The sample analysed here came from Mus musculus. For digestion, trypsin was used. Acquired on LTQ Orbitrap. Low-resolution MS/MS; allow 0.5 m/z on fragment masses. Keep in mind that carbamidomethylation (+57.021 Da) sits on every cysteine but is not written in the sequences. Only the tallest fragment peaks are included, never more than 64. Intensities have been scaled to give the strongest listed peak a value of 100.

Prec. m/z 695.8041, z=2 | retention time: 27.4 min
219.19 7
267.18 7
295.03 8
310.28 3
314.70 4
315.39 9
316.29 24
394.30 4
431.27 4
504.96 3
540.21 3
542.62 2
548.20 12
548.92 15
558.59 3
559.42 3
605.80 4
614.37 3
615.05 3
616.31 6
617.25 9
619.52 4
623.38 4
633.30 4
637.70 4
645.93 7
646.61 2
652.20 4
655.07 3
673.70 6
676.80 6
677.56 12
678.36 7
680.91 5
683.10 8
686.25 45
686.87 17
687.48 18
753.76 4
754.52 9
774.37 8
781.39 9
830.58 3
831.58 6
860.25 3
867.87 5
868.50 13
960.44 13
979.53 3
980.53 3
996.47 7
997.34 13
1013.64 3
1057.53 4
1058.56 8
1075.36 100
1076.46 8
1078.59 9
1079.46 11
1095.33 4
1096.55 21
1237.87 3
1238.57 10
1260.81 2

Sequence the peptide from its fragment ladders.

The precursor appears at m/z 695.8041 with charge 2+; its neutral mass is 1389.594 Da.

y ladder from the C-terminus, baseline water + proton = 19.018:
y2 316.29: +297.27 = perhaps C(+57.02) + H (order unknown)
y3 431.27: +114.98 = D
y(n) 617.25: +185.98 = perhaps W, or A + D, or E + G, or S + V (order unknown)
y(n) 754.52: +137.27 = H
y(n) 868.50: +113.98 = N
y(n) 997.34: +128.84 = E
y(n) 1096.55: +99.21 = V
Intact peptide (MH+) less the final y ion: 294.05 = perhaps F + F, or F + M(+15.99), or M + Y, or M(+15.99) + M(+15.99) (order unknown)

b ions: N-terminus first, starting mass one proton (1.007):
b2 295.03: +294.02 = perhaps F + F, or F + M(+15.99), or M + Y, or M(+15.99) + M(+15.99) (order unknown)
b3 394.30: +99.27 = V
b(n) 774.37: +380.07 = a stretch that the mass alone does not identify
b(n) 831.58: +57.21 = G
b(n) 960.44: +128.86 = E
b(n) 1075.36: +114.92 = D
b(n) 1238.57: +163.21 = Y
Whole peptide (MH+, less water) minus the last b ion: 134.02 = a stretch that the mass alone does not identify

Together the steps give {294.02}VENHGEDY{134.02}, with each open stretch written as its mass.

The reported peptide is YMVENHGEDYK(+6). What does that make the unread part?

YM accounts for the 294.02 gap (calc. 294.104).
K(+6) accounts for the 134.02 gap (calc. 134.115).
Its calculated mass is 1389.597 Da, and the precursor gives 1389.594.

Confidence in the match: 0.99
Ions assigned: b9 (1075.36); y2 (316.29); y9 (1096.55); prec-H2O 2+ (686.87); y9 2+ (548.92); b8 (960.44); y8 (997.34); y7 (868.50); y9-NH3 (1079.46); b10 (1238.57); y6 (754.52); y9-H2O (1078.59); y5 (617.25); b9 M+1 (1076.46); b6 (774.37); b9-NH3 (1058.56); b2 (295.03); a2 (267.18); b7 (831.58); b3 (394.30); b9-H2O (1057.53); y3 (431.27); y8-H2O (979.53); y10 2+ (614.37)